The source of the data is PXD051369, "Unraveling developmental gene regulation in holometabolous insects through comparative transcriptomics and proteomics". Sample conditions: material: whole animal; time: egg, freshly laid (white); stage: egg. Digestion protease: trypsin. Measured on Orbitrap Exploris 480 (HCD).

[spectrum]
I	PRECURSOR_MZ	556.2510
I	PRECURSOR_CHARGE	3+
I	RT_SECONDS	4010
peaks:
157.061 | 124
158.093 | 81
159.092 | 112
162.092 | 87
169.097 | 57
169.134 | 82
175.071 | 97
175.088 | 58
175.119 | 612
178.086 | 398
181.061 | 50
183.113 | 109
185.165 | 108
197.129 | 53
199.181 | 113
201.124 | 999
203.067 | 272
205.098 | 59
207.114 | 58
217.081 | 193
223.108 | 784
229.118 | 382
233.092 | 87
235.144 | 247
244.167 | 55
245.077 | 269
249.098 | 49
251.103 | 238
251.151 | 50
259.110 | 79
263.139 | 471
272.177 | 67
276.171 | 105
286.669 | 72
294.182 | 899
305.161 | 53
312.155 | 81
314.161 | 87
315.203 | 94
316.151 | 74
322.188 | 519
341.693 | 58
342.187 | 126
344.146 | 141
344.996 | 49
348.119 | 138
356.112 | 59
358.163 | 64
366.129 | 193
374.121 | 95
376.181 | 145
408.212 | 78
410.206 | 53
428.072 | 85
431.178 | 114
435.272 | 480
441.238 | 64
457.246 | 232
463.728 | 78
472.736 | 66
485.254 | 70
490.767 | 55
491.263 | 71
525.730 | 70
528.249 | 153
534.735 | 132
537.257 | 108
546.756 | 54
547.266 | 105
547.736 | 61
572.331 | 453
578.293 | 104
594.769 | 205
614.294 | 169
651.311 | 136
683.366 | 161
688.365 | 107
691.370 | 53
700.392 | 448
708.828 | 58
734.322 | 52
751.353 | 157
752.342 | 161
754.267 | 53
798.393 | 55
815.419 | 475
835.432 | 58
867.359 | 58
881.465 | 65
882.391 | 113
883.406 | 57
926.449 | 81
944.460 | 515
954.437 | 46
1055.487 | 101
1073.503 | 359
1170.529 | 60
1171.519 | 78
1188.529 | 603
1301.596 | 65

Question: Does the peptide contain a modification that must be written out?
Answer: No modification to report.

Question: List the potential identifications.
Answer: YSDLDEEDQHLFR (confidence 99%)

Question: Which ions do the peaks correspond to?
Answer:
- 201.124: internal DL-CO
- 223.108: a2+
- 175.119: y1+
- 1188.529: y9+
- 322.188: y2+
- 944.460: y7+
- 435.272: y3+
- 815.419: y6+
- 572.331: y4+
- 700.392: y5+
- 229.118: internal DL
- 1073.503: y8+
- 203.067: internal SD
- 245.077: internal DE
- 251.103: b2+
- 594.769: y9++
- 217.081: internal DE-CO
- 366.129: b3+
- 683.366: y5-NH3+
- 752.342: y12++
- 528.249: y8-H2O++
- 344.146: internal DLD
- 348.119: b3-H2O+
- 651.311: y10++
- 342.187: y5-NH3++
- 431.178: internal SDLD
- 537.257: y8++
- 1055.487: y8-H2O+
- 175.071: internal SD-CO
- 374.121: internal DEE
- 233.092: b2-H2O+
- 158.093: y1-NH3+
- 926.449: y7-H2O+
- 463.728: y7-H2O++
- 408.212: y6++
- 316.151: internal SDL
- 286.669: y4++
- 472.736: y7++
- 358.163: internal LDE
- 1170.529: y9-H2O+
- 356.112: internal DEE-H2O
- 708.828: y11++
- 798.393: y6-NH3+
- 305.161: y2-NH3+
- 251.151: internal HL

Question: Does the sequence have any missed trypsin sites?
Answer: Zero.